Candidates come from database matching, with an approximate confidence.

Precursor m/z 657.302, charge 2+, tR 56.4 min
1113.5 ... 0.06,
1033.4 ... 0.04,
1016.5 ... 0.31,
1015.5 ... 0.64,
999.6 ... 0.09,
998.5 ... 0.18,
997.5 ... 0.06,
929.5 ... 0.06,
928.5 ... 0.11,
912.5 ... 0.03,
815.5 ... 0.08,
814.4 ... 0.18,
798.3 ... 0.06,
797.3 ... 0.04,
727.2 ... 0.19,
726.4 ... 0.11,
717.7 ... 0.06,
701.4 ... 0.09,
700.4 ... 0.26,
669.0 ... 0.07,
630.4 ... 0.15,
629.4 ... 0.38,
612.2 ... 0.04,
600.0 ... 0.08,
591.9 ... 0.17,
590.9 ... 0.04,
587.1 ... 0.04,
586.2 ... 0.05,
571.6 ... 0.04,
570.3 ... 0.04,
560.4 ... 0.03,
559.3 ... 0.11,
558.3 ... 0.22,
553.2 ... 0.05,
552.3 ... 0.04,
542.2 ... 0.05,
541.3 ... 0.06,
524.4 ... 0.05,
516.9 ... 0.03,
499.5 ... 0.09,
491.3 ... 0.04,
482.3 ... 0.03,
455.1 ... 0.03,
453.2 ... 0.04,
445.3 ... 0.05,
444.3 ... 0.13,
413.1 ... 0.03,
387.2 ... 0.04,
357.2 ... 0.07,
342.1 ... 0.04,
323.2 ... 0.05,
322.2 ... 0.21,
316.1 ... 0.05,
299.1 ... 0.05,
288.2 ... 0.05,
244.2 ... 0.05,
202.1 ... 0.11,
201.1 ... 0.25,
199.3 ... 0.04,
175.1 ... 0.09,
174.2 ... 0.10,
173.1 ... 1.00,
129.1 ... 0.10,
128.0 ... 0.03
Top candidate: TVSNNAANSLS[Phospho]R - high
PTMs: phosphorylation on S11
Formula: C48H85N18O23P
Theoretical neutral mass: 1312.5773 Da
Cleavages seen: 7 of 11
Taxon: Saccharomyces cerevisiae
Fragment ions: 342.1 y(2) | 455.1 y(3) | 727.2 y(6) | 798.3 y(7) | 912.5 y(8) | 1113.5 y(10) | 201.1 b(2) | 288.2 b(3) | 244.2 y(2)-H3PO4 | 357.2 y(3)-H3PO4 | 444.3 y(4)-H3PO4 | 558.3 y(5)-H3PO4 | 629.4 y(6)-H3PO4 | 700.4 y(7)-H3PO4 | 814.4 y(8)-H3PO4 | 928.5 y(9)-H3PO4 | 1015.5 y(10)-H3PO4 | 570.3 b(6)-NH3 | 173.1 a(2) | 445.3 y(4)-H3PO4 iso1 | 630.4 y(6)-H3PO4 iso1 | 701.4 y(7)-H3PO4 iso1 | 815.5 y(8)-H3PO4 iso1 | 929.5 y(9)-H3PO4 iso1 | 1016.5 y(10)-H3PO4 iso1

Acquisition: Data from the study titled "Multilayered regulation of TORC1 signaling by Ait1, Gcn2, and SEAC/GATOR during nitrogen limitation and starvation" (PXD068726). Source organism: Saccharomyces cerevisiae. Digestion was done with trypsin. The measurements were made on Orbitrap Fusion Lumos. Fragment m/z values are accurate only to about 0.5.